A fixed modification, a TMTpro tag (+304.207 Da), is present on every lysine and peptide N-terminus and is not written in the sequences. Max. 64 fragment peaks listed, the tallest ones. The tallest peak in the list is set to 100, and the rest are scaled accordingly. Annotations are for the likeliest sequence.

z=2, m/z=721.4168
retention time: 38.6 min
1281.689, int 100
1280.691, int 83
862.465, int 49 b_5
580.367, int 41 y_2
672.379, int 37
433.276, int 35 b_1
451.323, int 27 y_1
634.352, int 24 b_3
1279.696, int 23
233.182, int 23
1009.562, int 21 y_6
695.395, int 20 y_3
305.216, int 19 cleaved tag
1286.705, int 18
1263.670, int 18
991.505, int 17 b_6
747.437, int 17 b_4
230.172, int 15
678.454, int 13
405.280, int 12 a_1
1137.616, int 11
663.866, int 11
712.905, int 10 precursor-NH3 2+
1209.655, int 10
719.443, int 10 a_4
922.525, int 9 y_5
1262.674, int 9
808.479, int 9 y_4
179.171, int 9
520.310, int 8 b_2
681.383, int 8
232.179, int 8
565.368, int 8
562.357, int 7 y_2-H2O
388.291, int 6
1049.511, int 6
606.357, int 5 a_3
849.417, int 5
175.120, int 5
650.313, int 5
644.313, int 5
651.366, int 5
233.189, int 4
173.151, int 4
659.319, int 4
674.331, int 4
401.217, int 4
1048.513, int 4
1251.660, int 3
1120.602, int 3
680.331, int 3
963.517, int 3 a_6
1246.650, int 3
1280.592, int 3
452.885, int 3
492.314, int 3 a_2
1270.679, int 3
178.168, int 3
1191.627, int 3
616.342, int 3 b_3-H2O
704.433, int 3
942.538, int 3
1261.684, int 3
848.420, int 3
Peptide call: QSNLDEK
Certainty: confident
Other contenders: none close
Modifications: only the fixed ones | Chemical formula: C49[13C]14H106N12[15N]4O21 | Precursor mass error: +8.4 ppm | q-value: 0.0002 | Protein: SH3 and multiple ankyrin repeat domains 2 (Shank2, D3Z5K8) | Position in protein: 147-153 | Organism: Mus musculus | Measured neutral mass: 1440.819 Da

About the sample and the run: The analysed material came from Mus musculus. Tissue fractions separated on short gels, in-gel trypsin digestion, TMT 18-plex labelling, pooling, basic pH RP offline fractionation, then nano C18 RP LC-MS/MS (90 min) on Orbitrap Exploris 480 in data-dependent HCD mode. Sample details: run type: fraction series; material: cerebellum; fraction: 54. The protein sample was treated with trypsin for digestion. Mass spectrometer: Orbitrap Exploris 480. Fragmentation method: HCD.